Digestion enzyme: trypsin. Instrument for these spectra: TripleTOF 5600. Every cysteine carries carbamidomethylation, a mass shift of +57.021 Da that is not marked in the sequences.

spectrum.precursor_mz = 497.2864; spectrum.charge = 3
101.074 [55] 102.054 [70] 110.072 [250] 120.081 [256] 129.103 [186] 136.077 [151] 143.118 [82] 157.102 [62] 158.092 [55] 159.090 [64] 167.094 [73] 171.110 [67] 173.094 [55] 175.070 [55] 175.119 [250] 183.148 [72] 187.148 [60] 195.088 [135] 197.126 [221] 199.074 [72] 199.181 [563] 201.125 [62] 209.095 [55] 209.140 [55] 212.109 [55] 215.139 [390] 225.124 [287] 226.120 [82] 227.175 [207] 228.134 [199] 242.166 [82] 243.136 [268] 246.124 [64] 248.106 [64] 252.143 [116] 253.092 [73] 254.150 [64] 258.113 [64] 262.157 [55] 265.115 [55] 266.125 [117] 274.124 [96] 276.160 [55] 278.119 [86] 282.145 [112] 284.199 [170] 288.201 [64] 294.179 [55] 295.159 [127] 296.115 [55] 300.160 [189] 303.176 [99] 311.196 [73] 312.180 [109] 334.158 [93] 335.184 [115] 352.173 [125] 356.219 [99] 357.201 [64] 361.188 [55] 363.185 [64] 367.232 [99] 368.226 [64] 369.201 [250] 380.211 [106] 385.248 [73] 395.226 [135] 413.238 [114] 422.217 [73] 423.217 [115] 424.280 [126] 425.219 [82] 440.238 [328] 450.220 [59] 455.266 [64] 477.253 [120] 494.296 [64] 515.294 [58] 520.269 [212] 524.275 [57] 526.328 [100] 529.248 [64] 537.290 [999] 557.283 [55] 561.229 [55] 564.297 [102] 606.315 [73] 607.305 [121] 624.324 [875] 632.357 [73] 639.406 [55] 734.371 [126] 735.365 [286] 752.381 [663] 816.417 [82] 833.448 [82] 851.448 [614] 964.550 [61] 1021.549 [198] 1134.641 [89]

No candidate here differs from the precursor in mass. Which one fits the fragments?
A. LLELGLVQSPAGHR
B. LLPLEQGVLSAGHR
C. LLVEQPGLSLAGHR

LLELGLVQSPAGHR, candidate A. Matched b and y fragment ions: 15 for A, 5 for B and 5 for C.

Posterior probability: 99%
Peak annotations: 102.054 -> Imm-E, 110.072 -> Imm-H, 158.092 -> y1-NH3, 167.094 -> int GH-CO, 175.119 -> y1, 195.088 -> int GH, 199.181 -> a2, 212.109 -> y4-NH3 2+, 215.139 -> int LE-CO, 225.124 -> int LE-H2O, 226.120 -> int PAG, 227.175 -> b2, 228.134 -> int VQ, 243.136 -> int LE, 266.125 -> int AGH, 284.199 -> int LGL, 312.180 -> y2, 352.173 -> y3-NH3, 356.219 -> b3, 369.201 -> y3, 413.238 -> int LELG, 423.217 -> y4-NH3, 440.238 -> y4, 520.269 -> y5-NH3, 526.328 -> b5, 537.290 -> y5, 606.315 -> y6-H2O, 607.305 -> y6-NH3, 624.324 -> y6, 639.406 -> b6, 734.371 -> y7-H2O, 735.365 -> y7-NH3, 752.381 -> y7, 833.448 -> y8-H2O, 851.448 -> y8, 964.550 -> y9, 1021.549 -> y10, 1134.641 -> y11